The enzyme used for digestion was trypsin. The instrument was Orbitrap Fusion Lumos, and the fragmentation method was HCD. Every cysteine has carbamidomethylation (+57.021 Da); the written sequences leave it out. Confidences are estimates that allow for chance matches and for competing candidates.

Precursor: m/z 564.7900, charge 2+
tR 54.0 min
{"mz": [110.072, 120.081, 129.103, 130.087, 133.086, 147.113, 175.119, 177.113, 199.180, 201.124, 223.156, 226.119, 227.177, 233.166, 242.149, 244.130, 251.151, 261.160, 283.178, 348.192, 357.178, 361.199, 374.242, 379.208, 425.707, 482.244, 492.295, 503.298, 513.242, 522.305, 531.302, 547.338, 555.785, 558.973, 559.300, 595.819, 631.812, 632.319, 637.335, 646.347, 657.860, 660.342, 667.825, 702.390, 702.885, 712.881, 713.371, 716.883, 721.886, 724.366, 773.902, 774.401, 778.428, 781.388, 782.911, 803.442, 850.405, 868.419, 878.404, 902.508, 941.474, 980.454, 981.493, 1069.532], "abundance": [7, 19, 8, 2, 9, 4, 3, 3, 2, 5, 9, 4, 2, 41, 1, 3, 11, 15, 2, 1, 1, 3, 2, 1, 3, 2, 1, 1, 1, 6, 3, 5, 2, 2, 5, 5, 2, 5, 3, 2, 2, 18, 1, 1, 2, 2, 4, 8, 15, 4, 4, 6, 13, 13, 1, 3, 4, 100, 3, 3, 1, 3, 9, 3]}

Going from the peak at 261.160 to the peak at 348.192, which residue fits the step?
The observed gap, 87.032, agrees with the residue mass of serine (S), 87.032.

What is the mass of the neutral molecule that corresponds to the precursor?
1127.565 Da, i.e. (m/z − 1.00728) × 2.

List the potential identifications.
1. FLSGSDYAIR (99%)

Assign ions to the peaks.
y8 868.42, a2 233.17, imm(F) 120.08, b2 261.16, y7 781.39, y9 981.49, y4 522.31, internal LS 201.12, y6 724.37, y8-H2O 850.41, y8-H2O++ 425.71, y1 175.12, y5 637.34, parent-H2O++ 555.79, y9-H2O++ 482.24, b3 348.19

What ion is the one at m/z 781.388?
m/z 781.388 represents y7, namely the last 7 residues (GSDYAIR), charge 1+.